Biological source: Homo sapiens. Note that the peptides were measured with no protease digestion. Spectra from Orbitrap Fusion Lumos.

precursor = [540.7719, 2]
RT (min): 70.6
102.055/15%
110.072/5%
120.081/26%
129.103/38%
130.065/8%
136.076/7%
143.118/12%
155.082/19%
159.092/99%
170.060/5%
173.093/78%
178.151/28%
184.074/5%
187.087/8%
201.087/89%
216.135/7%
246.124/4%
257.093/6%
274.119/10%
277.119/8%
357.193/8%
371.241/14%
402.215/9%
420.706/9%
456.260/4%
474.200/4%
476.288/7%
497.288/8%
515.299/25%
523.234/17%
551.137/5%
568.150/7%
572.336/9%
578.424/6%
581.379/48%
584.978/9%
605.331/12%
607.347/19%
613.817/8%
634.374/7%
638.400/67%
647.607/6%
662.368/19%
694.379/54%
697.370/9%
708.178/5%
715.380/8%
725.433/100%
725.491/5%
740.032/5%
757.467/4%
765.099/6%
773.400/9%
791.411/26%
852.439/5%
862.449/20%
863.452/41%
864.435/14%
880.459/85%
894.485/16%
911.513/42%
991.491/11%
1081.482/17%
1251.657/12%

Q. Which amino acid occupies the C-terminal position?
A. Alanine, written A.

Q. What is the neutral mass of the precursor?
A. The m/z less the proton mass (1.00728), all multiplied by 2, is 1079.529 Da.

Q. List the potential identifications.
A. AEWSKLFEA
Certainty: almost certain, 99%

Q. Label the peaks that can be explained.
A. y5 = 607.347, y6 +S = 694.379, y7 +W = 880.459, b2 +AE = 201.087, b4 +WS = 474.200, b6 +KL = 715.380, b7 +F = 862.449, b8 +E = 991.491, b6-H2O = 697.370, a2 = 173.093, int. WSK = 402.215, int. SKLF = 476.288, int. WSKL = 515.299, imm E = 102.055, imm F = 120.081, imm W = 159.092

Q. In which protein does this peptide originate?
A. Poly(A) polymerase alpha (PAPOLA, P51003), residues 356 to 364; it is shared, with other genes numbering 1.